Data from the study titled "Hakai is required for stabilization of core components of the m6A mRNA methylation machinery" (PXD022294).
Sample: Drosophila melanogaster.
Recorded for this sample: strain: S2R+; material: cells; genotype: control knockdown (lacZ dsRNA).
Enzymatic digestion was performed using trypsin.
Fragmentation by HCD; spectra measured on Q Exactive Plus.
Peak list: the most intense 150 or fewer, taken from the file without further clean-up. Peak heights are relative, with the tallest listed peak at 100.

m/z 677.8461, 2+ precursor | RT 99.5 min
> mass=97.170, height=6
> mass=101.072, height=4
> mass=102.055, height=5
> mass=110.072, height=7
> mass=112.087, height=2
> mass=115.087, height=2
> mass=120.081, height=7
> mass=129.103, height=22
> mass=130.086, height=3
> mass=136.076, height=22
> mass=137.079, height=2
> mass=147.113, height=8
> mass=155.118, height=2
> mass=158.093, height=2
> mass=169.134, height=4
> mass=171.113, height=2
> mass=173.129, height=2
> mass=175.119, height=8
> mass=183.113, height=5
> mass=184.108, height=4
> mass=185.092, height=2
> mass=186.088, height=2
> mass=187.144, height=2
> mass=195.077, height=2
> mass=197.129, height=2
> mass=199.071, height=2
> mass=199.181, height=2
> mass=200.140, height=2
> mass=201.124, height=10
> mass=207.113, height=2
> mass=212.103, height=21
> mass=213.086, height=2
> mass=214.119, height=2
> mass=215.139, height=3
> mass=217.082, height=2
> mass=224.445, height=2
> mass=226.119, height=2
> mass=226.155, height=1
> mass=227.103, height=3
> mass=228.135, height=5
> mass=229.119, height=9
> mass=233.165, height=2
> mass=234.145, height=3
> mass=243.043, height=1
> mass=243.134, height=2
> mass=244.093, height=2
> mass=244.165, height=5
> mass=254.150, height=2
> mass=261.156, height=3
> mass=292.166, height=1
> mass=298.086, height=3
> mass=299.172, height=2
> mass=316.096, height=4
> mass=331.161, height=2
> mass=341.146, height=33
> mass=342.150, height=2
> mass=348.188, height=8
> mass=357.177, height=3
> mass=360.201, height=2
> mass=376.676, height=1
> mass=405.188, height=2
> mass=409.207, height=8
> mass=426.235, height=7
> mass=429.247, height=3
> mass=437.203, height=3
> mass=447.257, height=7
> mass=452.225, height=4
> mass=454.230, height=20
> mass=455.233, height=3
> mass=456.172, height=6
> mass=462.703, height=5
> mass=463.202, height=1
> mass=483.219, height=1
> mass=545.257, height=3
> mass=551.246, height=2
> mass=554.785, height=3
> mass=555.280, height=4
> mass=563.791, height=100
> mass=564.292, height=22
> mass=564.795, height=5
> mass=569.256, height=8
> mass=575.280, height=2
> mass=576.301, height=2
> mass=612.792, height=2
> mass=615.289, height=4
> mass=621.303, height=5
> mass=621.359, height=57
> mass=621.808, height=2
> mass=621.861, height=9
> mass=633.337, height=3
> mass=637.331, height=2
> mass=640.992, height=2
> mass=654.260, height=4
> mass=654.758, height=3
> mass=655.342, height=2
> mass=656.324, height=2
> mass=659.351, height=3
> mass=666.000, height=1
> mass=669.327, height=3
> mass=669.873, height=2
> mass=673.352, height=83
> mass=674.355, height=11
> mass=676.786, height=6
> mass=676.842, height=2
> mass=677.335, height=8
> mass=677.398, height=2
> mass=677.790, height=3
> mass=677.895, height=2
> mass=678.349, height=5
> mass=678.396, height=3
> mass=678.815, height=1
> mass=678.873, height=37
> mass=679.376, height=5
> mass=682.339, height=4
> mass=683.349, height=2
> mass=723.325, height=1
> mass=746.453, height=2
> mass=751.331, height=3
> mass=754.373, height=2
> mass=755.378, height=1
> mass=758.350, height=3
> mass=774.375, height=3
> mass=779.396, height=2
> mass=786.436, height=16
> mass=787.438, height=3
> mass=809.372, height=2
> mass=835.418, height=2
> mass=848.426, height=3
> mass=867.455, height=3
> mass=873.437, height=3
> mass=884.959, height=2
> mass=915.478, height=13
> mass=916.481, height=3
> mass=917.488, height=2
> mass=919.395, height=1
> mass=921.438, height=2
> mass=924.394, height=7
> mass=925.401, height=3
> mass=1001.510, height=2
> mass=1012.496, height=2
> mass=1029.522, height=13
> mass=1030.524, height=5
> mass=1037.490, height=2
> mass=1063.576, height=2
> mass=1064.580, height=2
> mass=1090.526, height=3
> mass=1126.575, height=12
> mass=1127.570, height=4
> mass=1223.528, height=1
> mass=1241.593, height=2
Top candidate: IDPNEIPEVSNK
Certainty: 99%
Share of listed intensity explained: 57%
Cleavages seen: 11 of 11
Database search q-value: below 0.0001
From protein: peptidylprolyl isomerase (Moca-cyp, Q8IGV4)
Organism: Drosophila melanogaster
Precursor neutral mass: 1353.678 Da
Annotated peaks: 147.113 (y1 +K) | 261.156 (y2 +N) | 348.188 (y3 +S) | 447.257 (y4 +V) | 576.301 (y5 +E) | 673.352 (y6 +P) | 786.436 (y7 +I) | 915.478 (y8 +E) | 1029.522 (y9 +N) | 1126.575 (y10 +P) | 563.791 (y10++) | 1241.593 (y11 +D) | 621.303 (y11++) | 229.119 (b2 +ID) | 569.256 (b5 +PNE) | 682.339 (b6 +I) | 779.396 (b7 +P) | 129.103 (y1-H2O) | 130.086 (y1-NH3) | 331.161 (y3-NH3) | 429.247 (y4-H2O) | 655.342 (y6-H2O) | 656.324 (y6-NH3) | 1012.496 (y9-NH3) | 554.785 (y10-H2O++) | 555.280 (y10-NH3++) | 612.792 (y11-NH3++) | 551.246 (b5-H2O) | 201.124 (a2) | 669.327 (prec-NH3++) | 184.108 (internal PN-CO) | 185.092 (internal DP-CO) | 212.103 (internal PN) | 213.086 (internal DP) | 215.139 (internal EI-CO) | 227.103 (internal PE) | 243.134 (internal EI) | 244.093 (internal NE) | 341.146 (internal PNE) | 357.177 (internal NEI) | 454.230 (internal PNEI) | 456.172 (internal DPNE) | 102.055 (imm(E)) | 342.150 (internal PNE iso1) | 455.233 (internal PNEI iso1) | 564.292 (y10++ iso1) | 564.795 (y10++ iso2) | 621.808 (y11++ iso1) | 674.355 (y6 iso1) | 787.438 (y7 iso1) | 916.481 (y8 iso1) | 917.488 (y8 iso2) | 1030.524 (y9 iso1) | 1127.570 (y10 iso1)